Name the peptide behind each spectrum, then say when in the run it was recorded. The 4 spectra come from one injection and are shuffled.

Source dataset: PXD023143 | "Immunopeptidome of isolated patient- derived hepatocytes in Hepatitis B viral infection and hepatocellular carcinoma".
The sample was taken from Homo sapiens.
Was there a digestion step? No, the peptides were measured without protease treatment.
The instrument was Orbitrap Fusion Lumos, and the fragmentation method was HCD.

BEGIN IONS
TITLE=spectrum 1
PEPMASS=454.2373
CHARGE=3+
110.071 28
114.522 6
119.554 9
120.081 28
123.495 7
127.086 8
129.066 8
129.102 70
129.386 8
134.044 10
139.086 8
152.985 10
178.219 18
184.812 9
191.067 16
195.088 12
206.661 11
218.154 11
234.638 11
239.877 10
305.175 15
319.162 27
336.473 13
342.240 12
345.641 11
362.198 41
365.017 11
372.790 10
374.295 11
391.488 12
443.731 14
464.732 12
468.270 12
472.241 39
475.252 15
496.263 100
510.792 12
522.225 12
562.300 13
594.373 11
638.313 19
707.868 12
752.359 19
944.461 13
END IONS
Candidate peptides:
1. TRTHINYGVKGD - high
Labelled peaks: immonium H = 110.07, y1 = 134.04, y2 = 191.07, b5(2+) = 305.18, y3 = 319.16, b6(2+) = 362.20, b7(2+) = 443.73, a4 = 468.27, b8(2+) = 472.24, y5 = 475.25, b4 = 496.26, y6 = 638.31, y7 = 752.36
Retention time: 26.8 min

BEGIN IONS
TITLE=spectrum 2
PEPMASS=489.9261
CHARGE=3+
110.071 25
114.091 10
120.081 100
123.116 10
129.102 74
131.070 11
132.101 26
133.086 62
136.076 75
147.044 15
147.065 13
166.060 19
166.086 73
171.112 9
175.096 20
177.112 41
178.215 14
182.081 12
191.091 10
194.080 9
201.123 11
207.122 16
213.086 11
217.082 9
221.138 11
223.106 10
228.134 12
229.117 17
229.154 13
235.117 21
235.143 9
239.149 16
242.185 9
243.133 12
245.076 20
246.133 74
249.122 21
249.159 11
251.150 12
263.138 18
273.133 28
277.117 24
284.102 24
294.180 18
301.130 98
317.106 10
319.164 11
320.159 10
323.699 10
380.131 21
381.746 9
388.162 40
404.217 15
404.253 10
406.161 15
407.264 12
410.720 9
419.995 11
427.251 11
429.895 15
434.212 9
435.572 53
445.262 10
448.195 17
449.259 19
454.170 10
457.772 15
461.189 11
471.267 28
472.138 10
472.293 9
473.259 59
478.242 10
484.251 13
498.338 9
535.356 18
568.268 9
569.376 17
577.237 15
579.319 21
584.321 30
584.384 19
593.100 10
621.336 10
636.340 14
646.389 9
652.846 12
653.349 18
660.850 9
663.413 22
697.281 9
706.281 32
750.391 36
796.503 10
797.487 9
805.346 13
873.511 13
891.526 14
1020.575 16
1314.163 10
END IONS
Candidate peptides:
1. YHFEEVQKLKF - high
Labelled peaks: immonium H = 110.07, immonium F = 120.08, immonium Y = 136.08, y1 = 166.09, a2 = 273.13, y2 = 294.18, b2 = 301.13, y5-NH3(2+) = 323.70, y6(2+) = 381.75, int. FEE = 406.16, y3 = 407.26, y10(3+) = 435.57, b3 = 448.20, prec-NH3(3+) = 484.25, int. QKLK = 498.34, y4 = 535.36, b4 = 577.24, y9(2+) = 584.32, y5-NH3 = 646.39, y10(2+) = 652.85, y10(2+) M+1 = 653.35, y5 = 663.41, b5 = 706.28, b6 = 805.35, y7-H2O = 873.51, y7 = 891.53, y8 = 1020.58
Retention time: 58.1 min

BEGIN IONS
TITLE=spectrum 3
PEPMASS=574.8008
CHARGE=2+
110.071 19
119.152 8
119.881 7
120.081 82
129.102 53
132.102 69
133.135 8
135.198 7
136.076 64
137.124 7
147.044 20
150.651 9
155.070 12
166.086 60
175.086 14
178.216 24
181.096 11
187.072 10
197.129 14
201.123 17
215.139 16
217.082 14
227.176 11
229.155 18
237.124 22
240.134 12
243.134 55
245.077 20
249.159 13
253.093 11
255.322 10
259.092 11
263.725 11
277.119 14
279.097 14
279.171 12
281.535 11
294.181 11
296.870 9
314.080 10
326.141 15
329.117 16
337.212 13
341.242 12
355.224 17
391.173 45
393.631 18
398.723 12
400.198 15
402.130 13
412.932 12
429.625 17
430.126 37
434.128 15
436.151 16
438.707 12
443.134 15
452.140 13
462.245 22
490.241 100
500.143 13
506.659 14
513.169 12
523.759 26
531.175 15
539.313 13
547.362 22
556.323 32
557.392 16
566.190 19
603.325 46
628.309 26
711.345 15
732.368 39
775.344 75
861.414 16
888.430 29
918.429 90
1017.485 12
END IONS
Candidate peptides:
1. [-17.0265]-QHAAVLEEGVL - high
Labelled peaks: immonium H = 110.07, y1 = 132.10, b4 = 391.17, a5 = 462.25, b5 = 490.24, b6 = 603.33, b7 = 732.37, b8 = 861.41, b9 = 918.43
Retention time: 73.2 min

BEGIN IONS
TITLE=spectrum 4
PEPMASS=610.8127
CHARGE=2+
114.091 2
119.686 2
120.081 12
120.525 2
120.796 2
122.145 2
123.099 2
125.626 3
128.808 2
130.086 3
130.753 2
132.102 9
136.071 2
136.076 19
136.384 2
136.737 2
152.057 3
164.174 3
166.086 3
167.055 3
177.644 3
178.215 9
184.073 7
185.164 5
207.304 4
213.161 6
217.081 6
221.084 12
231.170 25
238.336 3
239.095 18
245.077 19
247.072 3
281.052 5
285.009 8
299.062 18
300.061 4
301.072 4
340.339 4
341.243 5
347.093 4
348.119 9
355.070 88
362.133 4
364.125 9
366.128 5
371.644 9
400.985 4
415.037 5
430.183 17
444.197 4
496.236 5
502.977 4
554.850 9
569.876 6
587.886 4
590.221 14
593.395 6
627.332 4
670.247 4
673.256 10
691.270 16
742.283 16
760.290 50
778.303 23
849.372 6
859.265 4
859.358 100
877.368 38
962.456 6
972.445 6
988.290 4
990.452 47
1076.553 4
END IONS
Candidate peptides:
1. [-17.0265]-QHDPETSVLVL - high
Labelled peaks: y1-H2O = 114.09, y1 = 132.10, y2-H2O = 213.16, y2 = 231.17, b3 = 364.13, b8-H2O(2+) = 430.18, b5 = 590.22, int. PETSVL = 627.33, b6-H2O = 673.26, b6 = 691.27, b7-H2O = 760.29, b7 = 778.30, a8 = 849.37, b8-H2O = 859.36, b8 = 877.37, a9 = 962.46, b9-H2O = 972.45, b9 = 990.45
Retention time: 79.3 min